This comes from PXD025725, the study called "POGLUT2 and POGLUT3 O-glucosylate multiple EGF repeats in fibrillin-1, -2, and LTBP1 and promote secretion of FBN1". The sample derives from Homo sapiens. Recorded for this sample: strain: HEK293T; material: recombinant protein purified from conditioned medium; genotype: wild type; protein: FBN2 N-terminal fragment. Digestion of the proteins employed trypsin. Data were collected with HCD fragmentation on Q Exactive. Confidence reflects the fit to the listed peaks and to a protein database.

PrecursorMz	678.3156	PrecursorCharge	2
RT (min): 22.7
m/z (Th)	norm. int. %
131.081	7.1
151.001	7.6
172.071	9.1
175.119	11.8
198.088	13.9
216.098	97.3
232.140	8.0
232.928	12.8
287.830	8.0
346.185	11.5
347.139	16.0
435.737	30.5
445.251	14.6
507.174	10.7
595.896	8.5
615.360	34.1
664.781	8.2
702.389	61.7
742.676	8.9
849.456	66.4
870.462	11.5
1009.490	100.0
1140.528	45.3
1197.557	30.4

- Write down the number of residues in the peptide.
  11 residues long.

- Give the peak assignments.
  y1 175.119
y2 232.140
y3 346.185
b3 347.139
b4 507.174
y7 849.456
y8 1009.490

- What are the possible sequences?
  * MTNC[Carbamidomethyl]LSFRNGR | probable

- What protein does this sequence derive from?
  Protocadherin gamma-A3 (PCDHGA3, Q9Y5H0), residues 1 to 11.

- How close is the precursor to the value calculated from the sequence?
  -5.0 ppm, based on a calculated m/z of 678.3190.